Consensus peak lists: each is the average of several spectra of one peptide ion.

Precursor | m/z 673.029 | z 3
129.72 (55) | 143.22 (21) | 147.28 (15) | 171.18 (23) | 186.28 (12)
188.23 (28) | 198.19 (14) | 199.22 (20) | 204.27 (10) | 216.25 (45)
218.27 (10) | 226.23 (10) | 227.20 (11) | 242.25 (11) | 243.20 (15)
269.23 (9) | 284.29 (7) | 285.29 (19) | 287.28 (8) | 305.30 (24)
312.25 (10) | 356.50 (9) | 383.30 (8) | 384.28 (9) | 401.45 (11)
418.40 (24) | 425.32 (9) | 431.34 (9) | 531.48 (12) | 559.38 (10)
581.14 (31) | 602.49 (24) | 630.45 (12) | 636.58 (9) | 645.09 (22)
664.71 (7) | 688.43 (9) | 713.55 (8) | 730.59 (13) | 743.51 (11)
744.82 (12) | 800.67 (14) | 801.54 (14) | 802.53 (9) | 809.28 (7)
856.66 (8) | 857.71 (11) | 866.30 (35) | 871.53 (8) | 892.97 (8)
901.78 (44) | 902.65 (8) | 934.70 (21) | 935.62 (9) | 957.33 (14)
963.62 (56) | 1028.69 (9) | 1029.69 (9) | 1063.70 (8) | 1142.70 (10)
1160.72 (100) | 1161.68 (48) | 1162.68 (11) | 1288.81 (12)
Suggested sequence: NTANQSLKPEGFQAILSAK
Confidence in the match: 99%
PTMs: none | Calculated monoisotopic mass: 2016.0640 Da
Interpreted peaks:
1160.72	y11
1161.68	y11 13C
216.25	b2
901.78	y17^2
866.30	y16^2
581.14	y11^2
188.23	a2
602.49	y6
418.40	y4
305.30	y3
645.09	y12^2
934.70	y9
199.22	b2-NH3
147.28	y1
198.19	b2-H2O
800.67	b15^2
730.59	y7
531.48	y5
1288.81	y12
401.45	b4 or y4-NH3
1142.70	y11-H2O
218.27	y2
269.23	b3-H2O
935.62	y9 13C
384.28	b4-NH3
1063.70	y10
713.55	y7-NH3
287.28	b3
383.30	b4-H2O
809.28	y15^2

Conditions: Organism: Zea mays. Dissociation method: HCD. Fragment m/z values are accurate only to about 0.5.